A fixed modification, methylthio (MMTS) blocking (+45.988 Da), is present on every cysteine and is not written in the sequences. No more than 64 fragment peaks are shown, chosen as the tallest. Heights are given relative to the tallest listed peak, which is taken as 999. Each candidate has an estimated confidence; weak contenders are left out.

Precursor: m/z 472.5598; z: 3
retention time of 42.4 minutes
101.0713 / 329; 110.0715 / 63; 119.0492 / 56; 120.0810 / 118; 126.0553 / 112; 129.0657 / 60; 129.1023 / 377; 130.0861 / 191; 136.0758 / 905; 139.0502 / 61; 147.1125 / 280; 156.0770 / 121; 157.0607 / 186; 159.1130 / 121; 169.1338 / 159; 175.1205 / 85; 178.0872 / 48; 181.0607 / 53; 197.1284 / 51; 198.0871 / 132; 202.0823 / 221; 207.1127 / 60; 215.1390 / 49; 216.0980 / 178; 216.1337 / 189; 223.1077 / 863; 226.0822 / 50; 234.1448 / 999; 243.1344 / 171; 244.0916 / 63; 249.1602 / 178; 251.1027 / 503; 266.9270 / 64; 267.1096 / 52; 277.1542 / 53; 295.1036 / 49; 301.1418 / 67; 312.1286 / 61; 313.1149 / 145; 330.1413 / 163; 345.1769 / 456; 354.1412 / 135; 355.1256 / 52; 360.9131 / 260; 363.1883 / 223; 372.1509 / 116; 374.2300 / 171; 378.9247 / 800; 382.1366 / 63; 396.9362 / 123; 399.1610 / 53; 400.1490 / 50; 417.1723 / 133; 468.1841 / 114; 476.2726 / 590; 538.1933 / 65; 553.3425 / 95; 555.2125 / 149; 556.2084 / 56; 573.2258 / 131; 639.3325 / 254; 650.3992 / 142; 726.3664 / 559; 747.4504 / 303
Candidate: NSQSSSVSYLESK
Probability: 0.99
Mods: none | Molecular formula: C58H94N16O25 | Precursor error: -0.0 ppm | Share of listed intensity explained: 66% | Source protein: PHD finger protein 3 (PHF3, Q92576) | Position in protein: 472-484 | Organism: Homo sapiens | Observed mass: 1414.658 Da
Assignments:
m/z 234.1448: y2
m/z 136.0758: Y immonium
m/z 223.1077: SY-CO internal
m/z 476.2726: y4
m/z 726.3664: y6
m/z 251.1027: SY internal
m/z 345.1769: y3-H2O
m/z 129.1023: y1-H2O
m/z 101.0713: Q immonium
m/z 147.1125: y1
m/z 639.3325: y5
m/z 363.1883: y3
m/z 202.0823: b2
m/z 130.0861: y1-NH3
m/z 216.1337: y2-H2O
m/z 216.0980: SQ internal
m/z 249.1602: YL-CO internal
m/z 243.1344: LE internal
m/z 330.1413: b3
m/z 313.1149: b3-NH3
m/z 417.1723: b4
m/z 198.0871: SQ-H2O internal
m/z 573.2258: b6-H2O
m/z 312.1286: b3-H2O
m/z 277.1542: YL internal
m/z 399.1610: b4-H2O
m/z 400.1490: b4-NH3
m/z 215.1390: LE-CO internal

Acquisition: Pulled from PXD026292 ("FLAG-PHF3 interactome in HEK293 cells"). The biological source of the sample is Homo sapiens. Experimental condition: strain: HEK293T; material: cells (anti-FLAG immunoprecipitate); time: 48 h after transfection; extract: glycine eluate, trypsin digest. Digestion was done with trypsin. Peptides were fragmented with HCD and the spectra were recorded on Q Exactive.